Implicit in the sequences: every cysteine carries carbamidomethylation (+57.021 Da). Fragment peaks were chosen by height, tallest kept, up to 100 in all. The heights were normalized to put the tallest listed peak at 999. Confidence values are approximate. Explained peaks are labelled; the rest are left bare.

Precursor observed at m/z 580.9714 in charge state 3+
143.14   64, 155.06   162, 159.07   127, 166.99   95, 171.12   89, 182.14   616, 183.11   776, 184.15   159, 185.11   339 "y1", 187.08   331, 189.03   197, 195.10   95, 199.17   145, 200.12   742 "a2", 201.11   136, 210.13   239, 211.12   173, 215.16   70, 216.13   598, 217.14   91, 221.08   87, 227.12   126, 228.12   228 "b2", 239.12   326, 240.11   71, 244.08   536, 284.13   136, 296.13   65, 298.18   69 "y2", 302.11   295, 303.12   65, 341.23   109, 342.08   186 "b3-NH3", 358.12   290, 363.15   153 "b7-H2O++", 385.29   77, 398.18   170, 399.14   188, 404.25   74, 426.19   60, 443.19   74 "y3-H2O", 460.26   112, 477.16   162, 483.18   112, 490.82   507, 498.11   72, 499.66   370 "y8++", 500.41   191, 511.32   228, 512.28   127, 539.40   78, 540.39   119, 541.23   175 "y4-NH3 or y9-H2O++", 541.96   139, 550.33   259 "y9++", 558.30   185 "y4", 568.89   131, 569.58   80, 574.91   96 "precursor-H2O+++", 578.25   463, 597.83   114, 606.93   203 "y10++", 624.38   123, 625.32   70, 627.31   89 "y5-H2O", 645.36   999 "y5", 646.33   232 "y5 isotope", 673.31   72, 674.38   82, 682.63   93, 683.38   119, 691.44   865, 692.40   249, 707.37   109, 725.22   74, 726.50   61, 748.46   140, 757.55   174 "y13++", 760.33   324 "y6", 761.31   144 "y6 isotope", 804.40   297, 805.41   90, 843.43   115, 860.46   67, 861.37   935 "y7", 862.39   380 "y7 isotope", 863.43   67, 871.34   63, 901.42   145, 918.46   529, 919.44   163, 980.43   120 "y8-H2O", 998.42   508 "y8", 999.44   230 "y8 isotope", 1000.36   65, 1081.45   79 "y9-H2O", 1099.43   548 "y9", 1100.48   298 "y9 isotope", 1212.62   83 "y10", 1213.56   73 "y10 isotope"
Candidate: QVMGLITHTDSPYIR(+10)
Probability: 99%
Calculated mass: 1739.8904 Da
Protein match: Pre-mRNA-splicing factor 38B (PRPF38B, Q5VTL8)
Protein positions: 144-158
Stretches of unproven order: Q1-V2, M3-L5, P12-Y13

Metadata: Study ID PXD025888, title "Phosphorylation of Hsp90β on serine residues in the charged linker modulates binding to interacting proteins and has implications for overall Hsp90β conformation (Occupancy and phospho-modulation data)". Sample source (organism): Homo sapiens. The mass spectrometer used for acquisition was Orbitrap Fusion. Expect fragment mass errors of up to 0.5 m/z.